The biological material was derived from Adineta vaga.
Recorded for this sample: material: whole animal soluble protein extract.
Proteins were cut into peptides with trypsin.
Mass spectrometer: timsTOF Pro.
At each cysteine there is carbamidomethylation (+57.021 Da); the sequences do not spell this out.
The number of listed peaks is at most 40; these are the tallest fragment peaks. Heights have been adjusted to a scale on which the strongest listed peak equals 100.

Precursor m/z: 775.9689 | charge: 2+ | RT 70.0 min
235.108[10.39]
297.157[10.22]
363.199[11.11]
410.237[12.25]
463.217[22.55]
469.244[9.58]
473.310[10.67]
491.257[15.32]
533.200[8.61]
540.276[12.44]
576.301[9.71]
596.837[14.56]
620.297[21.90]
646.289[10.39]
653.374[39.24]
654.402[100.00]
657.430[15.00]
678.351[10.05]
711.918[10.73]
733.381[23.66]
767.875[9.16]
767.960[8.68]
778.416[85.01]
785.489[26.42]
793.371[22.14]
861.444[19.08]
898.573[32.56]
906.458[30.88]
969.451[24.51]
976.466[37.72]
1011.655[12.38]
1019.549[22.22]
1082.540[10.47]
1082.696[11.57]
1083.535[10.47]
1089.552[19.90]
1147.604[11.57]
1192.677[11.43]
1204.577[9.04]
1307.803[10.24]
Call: KDPQAILQALNIVK (low, 50%) / KDPQAIIQALNIVK (low, 50%)
What each peak is under the best match:
473.310 y4
657.430 y6
785.489 y7
898.573 y8
1011.655 y9
1082.696 y10
1307.803 y12
654.402 y12++
711.918 y13++
469.244 b4
540.276 b5
1192.677 b11
596.837 b11++
297.157 PQA internal
410.237 PQAI internal
Likely co-fragmented peptide: ASDMQLLDLETMGK, charge 2, m/z 776.38; its peaks: b5 533.200, b6 646.289, y6 678.351, y7 793.371, y8 906.458, y9 1019.549, y10 1147.604